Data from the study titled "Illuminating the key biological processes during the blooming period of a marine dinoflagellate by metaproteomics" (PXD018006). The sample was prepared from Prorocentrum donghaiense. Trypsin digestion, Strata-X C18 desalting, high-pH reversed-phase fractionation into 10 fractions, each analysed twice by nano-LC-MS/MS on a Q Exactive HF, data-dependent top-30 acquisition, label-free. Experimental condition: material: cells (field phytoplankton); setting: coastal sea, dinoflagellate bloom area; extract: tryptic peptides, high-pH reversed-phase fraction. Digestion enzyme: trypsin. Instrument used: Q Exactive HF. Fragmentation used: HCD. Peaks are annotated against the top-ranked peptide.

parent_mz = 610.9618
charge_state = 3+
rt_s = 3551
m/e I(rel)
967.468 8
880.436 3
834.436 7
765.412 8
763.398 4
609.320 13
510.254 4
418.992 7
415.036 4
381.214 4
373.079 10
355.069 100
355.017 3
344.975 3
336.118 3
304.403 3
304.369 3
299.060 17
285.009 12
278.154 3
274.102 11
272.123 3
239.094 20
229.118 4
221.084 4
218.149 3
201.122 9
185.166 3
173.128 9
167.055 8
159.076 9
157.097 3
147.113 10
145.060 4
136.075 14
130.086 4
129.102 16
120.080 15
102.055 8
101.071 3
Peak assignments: a(2) 101.071, imm(E) 102.055, y(1)-H2O 129.102, y(1)-NH3 130.086, imm(Y) 136.075, y(1) 147.113, y(2)-NH3 201.122, y(2) 218.149, GDV internal 272.123, YGD internal 336.118, y(3) 381.214, y(4) 510.254, y(5) 609.320, y(7) 765.412, y(8) 880.436, y(9) 967.468
Best candidate: AGTYGDVSLSDGVVEYAK [strong]
PTMs: none
Share of listed intensity explained: 30%
Bond coverage: 8 of 17
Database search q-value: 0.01
Neutral mass: 1829.864 Da